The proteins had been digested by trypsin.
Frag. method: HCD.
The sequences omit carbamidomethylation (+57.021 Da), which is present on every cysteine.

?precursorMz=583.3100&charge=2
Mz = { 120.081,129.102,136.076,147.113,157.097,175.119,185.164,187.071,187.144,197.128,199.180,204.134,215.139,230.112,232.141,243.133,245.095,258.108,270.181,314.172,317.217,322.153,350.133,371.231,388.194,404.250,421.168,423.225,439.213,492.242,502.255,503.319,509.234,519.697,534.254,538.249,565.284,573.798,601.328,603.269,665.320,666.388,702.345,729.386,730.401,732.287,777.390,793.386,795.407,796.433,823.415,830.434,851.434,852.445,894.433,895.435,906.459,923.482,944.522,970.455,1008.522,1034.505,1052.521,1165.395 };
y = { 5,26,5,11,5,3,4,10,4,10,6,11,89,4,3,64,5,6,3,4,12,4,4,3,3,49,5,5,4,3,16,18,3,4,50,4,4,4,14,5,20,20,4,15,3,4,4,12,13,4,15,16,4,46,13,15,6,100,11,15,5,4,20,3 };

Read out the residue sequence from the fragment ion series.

The precursor is at m/z 583.3100, its charge is 2+, and its neutral mass is 1164.605 Da.

Starting from water plus a proton (19.018), the y series reads from the C-terminus:
y1 147.113: +128.095 = K
y2 204.134: +57.021 = G
y3 317.217: +113.083 = L/I
y4 404.250: +87.033 = S
y5 503.319: +99.069 = V
y6 666.388: +163.069 = Y
y8 852.445: +186.057 = a gap consistent with A + D, or E + G
y9 923.482: +71.037 = A
y10 1052.521: +129.039 = tentatively E
Last y ion to MH+: 113.09 = L/I

The b ladder begins at 1.007 (a proton) and is read from the N-terminus:
b2 243.133: +242.126 = a gap consistent with E + L/I, or K + N
b3 314.172: +71.039 = A

From these steps alone: L[129.039]A[186.057]YVSLGK. Read L as L or I.

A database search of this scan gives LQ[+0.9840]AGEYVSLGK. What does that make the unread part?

129.039 = Q[+0.9840] (calculated 129.043)
186.057 = GE (calculated 186.064)
Whole peptide: calculated 1164.603 Da, measured 1164.605.

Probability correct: 99%
Peaks accounted for:
147.11,y1
204.13,y2
317.22,y3
404.25,y4
503.32,y5
666.39,y6
852.45,y8
923.48,y9
1052.52,y10
243.13,b2
314.17,b3
129.10,y1-18
906.46,y9-17
1034.51,y10-18
215.14,a2
187.07,int GE
258.11,int Q[+0.9840]AG
350.13,int GEY
421.17,int AGEY
136.08,immonium Y